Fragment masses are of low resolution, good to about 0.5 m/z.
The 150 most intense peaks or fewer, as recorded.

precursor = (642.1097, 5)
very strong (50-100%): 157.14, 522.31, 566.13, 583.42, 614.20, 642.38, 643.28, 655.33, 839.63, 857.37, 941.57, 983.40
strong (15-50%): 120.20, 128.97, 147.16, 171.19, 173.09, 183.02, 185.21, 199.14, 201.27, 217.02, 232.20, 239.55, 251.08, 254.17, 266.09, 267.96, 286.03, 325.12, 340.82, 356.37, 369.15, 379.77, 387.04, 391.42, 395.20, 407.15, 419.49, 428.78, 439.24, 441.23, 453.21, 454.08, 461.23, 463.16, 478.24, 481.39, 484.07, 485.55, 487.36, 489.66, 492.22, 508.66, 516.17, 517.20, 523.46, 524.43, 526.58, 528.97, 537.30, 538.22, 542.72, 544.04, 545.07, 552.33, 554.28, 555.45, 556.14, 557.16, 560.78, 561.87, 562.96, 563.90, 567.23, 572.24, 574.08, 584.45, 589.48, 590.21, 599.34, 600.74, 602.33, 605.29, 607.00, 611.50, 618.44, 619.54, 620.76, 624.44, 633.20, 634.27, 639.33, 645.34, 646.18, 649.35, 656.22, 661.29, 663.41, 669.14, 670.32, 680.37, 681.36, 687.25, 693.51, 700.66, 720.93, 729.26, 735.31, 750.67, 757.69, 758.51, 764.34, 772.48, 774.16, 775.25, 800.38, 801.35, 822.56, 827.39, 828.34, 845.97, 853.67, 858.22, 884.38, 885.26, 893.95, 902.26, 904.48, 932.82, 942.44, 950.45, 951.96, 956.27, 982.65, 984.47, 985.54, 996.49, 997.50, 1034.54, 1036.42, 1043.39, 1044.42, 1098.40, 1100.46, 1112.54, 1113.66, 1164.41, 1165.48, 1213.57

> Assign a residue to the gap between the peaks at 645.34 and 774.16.
Difference 128.82, in line with glutamate (E) (residue mass 129.04).

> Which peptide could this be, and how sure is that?
KPNIINFDTSLPTSHTYLGADM[+15.9949]EEFHGR
Probability: 0.99

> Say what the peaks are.
y2 (232.20), y3 (369.15), y4 (516.17), y5 (645.34), y6 (774.16), y8 (1036.42), y10 (1164.41), y14++ (839.63), y17++ (982.65), y17+++ (655.33), b4 (453.21), b6 (680.37), b6++ (340.82), b7 (827.39), b9 (1043.39), b9++ (522.31), b16++ (884.38), b10-H2O (1112.54), b5 or b10++ (566.13), immonium F (120.20)

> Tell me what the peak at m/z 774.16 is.
The peak at m/z 774.16 is y6: the last 6 residues (EEFHGR), charge 1+.

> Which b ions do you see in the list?
b4, b6, b7, b9 and b16.